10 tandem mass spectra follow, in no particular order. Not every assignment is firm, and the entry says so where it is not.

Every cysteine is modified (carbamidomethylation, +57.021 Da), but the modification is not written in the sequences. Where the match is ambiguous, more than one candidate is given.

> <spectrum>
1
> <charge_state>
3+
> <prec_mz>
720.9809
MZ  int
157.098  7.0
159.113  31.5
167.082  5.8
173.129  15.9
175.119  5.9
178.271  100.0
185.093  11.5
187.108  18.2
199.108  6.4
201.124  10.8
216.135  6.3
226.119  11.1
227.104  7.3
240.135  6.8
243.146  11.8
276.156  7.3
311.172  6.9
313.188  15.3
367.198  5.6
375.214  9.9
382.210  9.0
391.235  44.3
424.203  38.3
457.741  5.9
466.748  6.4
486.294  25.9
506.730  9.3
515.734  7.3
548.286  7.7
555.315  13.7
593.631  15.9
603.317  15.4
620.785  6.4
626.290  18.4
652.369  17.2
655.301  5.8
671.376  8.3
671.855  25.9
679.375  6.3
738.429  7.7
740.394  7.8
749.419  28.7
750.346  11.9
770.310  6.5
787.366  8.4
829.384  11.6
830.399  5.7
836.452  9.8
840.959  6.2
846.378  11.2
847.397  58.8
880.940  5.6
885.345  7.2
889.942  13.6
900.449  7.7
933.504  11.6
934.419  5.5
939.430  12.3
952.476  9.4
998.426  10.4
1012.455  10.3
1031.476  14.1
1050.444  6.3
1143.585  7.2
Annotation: -
Match: unidentified

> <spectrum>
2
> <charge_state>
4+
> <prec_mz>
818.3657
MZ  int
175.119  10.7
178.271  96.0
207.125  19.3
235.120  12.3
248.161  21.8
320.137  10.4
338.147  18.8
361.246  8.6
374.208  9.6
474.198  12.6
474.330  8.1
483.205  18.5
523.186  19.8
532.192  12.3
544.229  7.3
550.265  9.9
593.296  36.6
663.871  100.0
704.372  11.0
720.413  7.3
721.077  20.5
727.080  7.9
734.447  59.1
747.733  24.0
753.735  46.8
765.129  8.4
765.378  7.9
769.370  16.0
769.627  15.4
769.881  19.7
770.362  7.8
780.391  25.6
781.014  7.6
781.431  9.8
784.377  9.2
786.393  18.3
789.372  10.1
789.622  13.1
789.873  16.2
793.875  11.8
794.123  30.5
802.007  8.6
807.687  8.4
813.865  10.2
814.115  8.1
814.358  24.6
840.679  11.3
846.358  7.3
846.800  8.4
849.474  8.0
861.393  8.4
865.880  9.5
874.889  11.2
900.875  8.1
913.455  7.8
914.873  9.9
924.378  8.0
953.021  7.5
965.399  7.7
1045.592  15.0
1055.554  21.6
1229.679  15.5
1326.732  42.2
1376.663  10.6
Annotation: -
Match: no reliable match

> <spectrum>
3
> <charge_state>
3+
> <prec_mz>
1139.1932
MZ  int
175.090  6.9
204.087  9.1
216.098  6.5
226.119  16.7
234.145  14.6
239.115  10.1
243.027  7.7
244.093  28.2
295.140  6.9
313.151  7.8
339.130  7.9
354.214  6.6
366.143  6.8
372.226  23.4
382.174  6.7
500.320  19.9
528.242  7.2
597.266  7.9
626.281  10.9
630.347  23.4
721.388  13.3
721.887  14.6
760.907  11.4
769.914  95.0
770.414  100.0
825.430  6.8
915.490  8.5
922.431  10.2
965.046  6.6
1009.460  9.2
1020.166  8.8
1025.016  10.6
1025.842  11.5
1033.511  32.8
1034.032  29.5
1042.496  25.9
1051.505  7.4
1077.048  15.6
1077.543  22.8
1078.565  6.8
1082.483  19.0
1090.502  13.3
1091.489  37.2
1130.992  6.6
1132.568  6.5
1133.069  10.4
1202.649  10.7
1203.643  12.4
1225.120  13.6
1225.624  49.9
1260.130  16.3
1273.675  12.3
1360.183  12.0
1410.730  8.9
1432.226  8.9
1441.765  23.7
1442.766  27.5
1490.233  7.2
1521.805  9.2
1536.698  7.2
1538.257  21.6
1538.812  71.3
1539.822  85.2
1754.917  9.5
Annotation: -
Match: unknown

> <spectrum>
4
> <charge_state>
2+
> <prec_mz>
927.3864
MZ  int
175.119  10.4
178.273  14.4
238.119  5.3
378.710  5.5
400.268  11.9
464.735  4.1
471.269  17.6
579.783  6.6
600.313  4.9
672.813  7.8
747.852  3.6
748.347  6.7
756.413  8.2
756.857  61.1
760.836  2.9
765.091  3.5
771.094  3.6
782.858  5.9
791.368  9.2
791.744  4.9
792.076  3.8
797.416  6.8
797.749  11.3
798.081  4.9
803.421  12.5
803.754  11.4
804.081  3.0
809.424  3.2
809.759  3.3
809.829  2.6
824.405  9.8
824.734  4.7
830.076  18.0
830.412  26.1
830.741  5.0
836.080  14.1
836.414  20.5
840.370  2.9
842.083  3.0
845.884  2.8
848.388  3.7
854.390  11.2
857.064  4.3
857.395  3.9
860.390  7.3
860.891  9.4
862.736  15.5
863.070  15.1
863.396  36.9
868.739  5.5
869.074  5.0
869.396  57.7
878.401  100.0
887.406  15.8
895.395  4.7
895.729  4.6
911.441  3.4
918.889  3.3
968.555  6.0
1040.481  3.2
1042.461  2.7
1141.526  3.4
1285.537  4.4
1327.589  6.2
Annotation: y1 +R = 175.119 | y4 +PQA = 471.269 | y5 +E = 600.313 | y6 +R = 756.413 | y8++ +GD = 464.735 | y10++ +TE = 579.783 | y12++ +GE = 672.813 | y14++ +PA = 756.857 | y8-NH3 = 911.441 | y9-NH3 = 1040.481 | y10-NH3 = 1141.526 | y12-NH3 = 1327.589 | y14-H2O++ = 747.852 | y14-NH3++ = 748.347 | b13-H3PO4 = 1285.537 | precursor-H3PO4++ = 878.401
Match: SSS[Phospho]PAGETEGDREPQAR 0.90; else S[Phospho]SSPAGETEGDREPQAR 0.05
Modified residues: phosphorylation on S3

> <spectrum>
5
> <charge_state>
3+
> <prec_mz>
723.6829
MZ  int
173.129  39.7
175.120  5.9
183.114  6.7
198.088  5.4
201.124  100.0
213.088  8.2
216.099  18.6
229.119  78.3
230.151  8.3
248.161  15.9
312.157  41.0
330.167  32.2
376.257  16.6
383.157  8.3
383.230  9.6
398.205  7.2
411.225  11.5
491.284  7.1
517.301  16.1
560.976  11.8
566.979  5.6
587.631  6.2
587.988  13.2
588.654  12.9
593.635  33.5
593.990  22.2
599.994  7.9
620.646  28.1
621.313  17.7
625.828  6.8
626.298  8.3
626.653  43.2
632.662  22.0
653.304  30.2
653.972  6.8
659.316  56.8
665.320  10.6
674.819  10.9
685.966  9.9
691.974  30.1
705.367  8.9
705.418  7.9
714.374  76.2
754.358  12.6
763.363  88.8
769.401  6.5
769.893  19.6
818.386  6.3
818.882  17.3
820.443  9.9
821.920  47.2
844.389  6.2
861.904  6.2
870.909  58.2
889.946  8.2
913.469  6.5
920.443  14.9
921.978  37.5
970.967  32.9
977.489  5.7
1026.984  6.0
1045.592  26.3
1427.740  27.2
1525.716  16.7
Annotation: y2 +TK = 248.161 | y3 +K = 376.257 | y4 +D = 491.284 | y6 +TI = 705.418 | y7 +D = 820.443 | y9 +PK = 1045.592 | y13 = 1525.716 | y13++ = 763.363 | y15++ +SQ = 870.909 | y16++ +V = 920.443 | y17++ +T = 970.967 | b2 +VE = 229.119 | b3 +T = 330.167 | y2-H2O = 230.151 | y13-H3PO4 = 1427.740 | y13-H3PO4++ = 714.374 | y13-H2O++ = 754.358 | y14-H2O++ = 818.386 | y14-NH3++ = 818.882 | y15-H3PO4++ = 821.920 | y15-H2O++ = 861.904 | y17-H3PO4++ = 921.978 | y18-NH3++ = 1026.984 | b3-H2O = 312.157 | b4-H2O = 411.225 | a2 = 201.124 | internal SQ-H2O = 198.088 | internal SQ = 216.099
Match: VETVSQPSES[Phospho]PKDTIDKTK 0.90; else VETVSQPS[Phospho]ESPKDTIDKTK 0.10
Modified residues: phosphorylation on S10

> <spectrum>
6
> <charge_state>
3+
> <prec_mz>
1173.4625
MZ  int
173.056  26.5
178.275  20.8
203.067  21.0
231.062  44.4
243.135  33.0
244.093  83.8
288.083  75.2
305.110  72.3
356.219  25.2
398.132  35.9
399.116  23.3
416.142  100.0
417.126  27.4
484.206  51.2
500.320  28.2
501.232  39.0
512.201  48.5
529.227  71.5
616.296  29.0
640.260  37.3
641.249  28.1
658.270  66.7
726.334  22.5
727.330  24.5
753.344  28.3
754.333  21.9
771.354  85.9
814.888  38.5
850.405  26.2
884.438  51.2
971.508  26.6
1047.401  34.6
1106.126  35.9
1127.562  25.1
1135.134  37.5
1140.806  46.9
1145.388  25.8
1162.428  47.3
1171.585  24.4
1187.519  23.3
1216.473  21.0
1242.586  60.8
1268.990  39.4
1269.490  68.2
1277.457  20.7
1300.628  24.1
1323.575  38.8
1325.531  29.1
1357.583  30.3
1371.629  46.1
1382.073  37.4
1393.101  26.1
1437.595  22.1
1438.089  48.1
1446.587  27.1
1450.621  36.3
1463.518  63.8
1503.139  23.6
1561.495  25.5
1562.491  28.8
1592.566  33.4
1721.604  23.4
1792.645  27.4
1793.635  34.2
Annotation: y10 = 1145.388 | y14 = 1561.495 | b2 +GD = 173.056 | b3 +D = 288.083 | b4 +Q = 416.142 | b5 +L = 529.227 | b6 +E = 658.270 | b7 +L = 771.354 | b8 +I = 884.438 | b10 +KD = 1127.562 | b11 +D = 1242.586 | b12 +E = 1371.629 | b14++ +KE = 814.888 | b15++ +A = 850.405 | b21++ = 1187.519 | y2-H2O = 203.067 | y10-H3PO4 = 1047.401 | y11-H3PO4 = 1162.428 | y12-H3PO4 = 1277.457 | y14-H3PO4 = 1463.518 | y15-H3PO4 = 1592.566 | y16-H3PO4 = 1721.604 | y17-H3PO4 = 1792.645 | y23-H3PO4++ = 1268.990 | y24-H3PO4++ = 1325.531 | y25-H3PO4++ = 1382.073 | y26-H3PO4++ = 1446.587 | y27-H3PO4++ = 1503.139 | b4-H2O = 398.132 | b4-NH3 = 399.116 | b5-NH3 = 512.201 | b6-H2O = 640.260 | b6-NH3 = 641.249 | b7-H2O = 753.344 | b7-NH3 = 754.333 | b24-H3PO4++ = 1357.583 | b25-H3PO4++ = 1393.101 | a5 = 501.232 | precursor-H3PO4+++ = 1140.806 | internal DD = 231.062 | internal LE = 243.135 | internal DQ = 244.093 | internal LEL = 356.219 | internal GEDD = 417.126 | y23-H3PO4++ M+1 = 1269.490 | y14 M+1 = 1562.491 | y17-H3PO4 M+1 = 1793.635
Match: GDDQLELIKDDEKEAEEGEDDRDS[Phospho]ANGEDDS 0.98
Modified residues: phosphorylation on S24

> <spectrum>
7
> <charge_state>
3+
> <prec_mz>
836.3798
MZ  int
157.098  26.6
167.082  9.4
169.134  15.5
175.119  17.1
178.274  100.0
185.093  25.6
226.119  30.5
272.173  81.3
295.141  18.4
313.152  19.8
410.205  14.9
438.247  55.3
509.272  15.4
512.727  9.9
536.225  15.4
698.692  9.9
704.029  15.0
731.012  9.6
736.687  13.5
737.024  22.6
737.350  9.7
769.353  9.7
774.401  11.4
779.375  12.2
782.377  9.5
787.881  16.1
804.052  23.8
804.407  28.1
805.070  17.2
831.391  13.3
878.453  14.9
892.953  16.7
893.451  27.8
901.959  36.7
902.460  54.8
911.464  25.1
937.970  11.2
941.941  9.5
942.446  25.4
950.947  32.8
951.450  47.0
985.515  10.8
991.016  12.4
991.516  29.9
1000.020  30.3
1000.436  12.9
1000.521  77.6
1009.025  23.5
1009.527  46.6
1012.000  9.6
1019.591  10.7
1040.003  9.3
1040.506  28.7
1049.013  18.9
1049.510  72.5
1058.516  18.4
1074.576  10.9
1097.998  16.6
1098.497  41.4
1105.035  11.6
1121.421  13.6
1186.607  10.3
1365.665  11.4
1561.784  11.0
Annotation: -
Match: unknown

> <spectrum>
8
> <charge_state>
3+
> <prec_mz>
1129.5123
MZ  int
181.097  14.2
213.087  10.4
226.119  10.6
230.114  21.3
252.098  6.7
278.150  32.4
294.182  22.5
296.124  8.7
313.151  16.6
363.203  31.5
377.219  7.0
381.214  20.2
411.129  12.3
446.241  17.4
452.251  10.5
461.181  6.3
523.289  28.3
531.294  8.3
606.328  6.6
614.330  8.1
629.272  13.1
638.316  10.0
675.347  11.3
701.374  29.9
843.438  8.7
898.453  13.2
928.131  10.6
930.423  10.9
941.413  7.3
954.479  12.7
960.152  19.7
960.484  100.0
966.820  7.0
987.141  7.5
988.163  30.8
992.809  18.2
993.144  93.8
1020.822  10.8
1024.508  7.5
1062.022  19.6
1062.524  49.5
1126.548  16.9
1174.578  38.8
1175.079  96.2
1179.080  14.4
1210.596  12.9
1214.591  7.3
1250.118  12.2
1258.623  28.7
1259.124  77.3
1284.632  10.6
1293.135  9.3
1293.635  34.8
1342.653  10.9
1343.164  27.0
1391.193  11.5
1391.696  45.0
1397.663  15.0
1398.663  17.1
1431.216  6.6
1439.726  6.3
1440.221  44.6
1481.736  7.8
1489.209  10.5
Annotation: y2 +FK = 294.182 | y3 +S = 381.214 | y4 +A = 452.251 | y5 +A = 523.289 | y6 +D = 638.316 | y8 +YE = 930.423 | y10 +PV = 1126.548 | y13 +PSS = 1397.663 | y16++ +ERL = 898.453 | y19++ +PTE = 1062.022 | y21++ +PQ = 1174.578 | y23++ +PA = 1258.623 | y27+++ = 992.809 | b2 +TQ = 230.114 | b3 +T[Phospho] = 411.129 | y3-H2O = 363.203 | y23-NH3++ = 1250.118 | y24-H3PO4++ = 1293.135 | y26-H3PO4++ = 1391.193 | y27-H3PO4++ = 1439.726 | b2-NH3 = 213.087 | b3-H3PO4 = 313.151 | b6-H3PO4 = 606.328 | b9-H3PO4 = 941.413 | internal PPVS[Phospho] = 461.181 | internal PPVS[Phospho]PA = 629.272 | y21++ M+1 = 1175.079 | y23++ M+1 = 1259.124 | y13 M+1 = 1398.663
Match: TQT[Phospho]PPVS[Phospho]PAPQPTEERLPSSPVYEDAASFK 0.98
Modified residues: phosphorylation on T3 and phosphorylation on S7

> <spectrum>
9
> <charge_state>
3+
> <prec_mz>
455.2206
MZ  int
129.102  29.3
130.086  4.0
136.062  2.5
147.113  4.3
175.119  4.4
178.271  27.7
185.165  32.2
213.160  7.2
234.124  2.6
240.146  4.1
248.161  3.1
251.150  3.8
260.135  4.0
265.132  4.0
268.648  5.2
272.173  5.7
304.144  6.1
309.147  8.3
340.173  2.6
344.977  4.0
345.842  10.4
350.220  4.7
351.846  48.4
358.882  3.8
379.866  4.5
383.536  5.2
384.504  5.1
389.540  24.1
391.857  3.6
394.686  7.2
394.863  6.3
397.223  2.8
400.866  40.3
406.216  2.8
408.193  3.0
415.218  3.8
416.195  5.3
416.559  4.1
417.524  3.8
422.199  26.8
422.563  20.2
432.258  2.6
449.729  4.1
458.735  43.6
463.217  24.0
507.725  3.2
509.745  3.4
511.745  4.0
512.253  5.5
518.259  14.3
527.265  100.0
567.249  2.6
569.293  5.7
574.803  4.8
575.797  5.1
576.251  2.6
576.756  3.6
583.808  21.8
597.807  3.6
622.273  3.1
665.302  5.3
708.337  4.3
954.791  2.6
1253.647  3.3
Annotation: y1 +K = 147.113 | y3 +RE = 432.258 | y8++ = 507.725 | y9++ +H = 576.251 | y9+++ = 384.504 | y10+++ +L = 422.199 | b2 +VL = 213.160 | b3 +H = 350.220 | y1-H2O = 129.102 | y1-NH3 = 130.086 | y8-H3PO4++ = 458.735 | y9-H3PO4++ = 527.265 | y9-H2O++ = 567.249 | y10-H3PO4++ = 583.808 | a2 = 185.165 | precursor-H3PO4+++ = 422.563 | y9++ M+1 = 576.756
Match: VLHSGS[Phospho]RDREK 0.50; else VLHS[Phospho]GSRDREK 0.45

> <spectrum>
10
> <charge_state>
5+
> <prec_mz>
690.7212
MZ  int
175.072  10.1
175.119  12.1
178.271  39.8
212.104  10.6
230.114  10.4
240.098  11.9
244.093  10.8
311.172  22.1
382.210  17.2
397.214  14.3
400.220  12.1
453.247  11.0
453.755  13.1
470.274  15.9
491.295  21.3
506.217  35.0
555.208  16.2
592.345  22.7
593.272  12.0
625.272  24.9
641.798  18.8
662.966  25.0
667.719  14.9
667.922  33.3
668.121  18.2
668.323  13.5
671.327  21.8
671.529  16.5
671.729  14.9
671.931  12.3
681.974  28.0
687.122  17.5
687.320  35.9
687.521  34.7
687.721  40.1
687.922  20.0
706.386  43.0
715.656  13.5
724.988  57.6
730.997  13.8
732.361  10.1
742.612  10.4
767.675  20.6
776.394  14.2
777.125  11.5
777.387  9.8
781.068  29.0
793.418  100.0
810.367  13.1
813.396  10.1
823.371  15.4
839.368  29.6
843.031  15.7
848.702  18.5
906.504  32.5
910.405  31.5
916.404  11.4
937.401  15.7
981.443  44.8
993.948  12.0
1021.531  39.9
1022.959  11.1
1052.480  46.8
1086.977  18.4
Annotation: -
Match: no reliable match

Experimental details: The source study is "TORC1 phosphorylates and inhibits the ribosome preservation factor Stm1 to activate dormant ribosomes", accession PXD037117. The study covers Saccharomyces cerevisiae and Homo sapiens. MS/MS acquired on Orbitrap Fusion Lumos.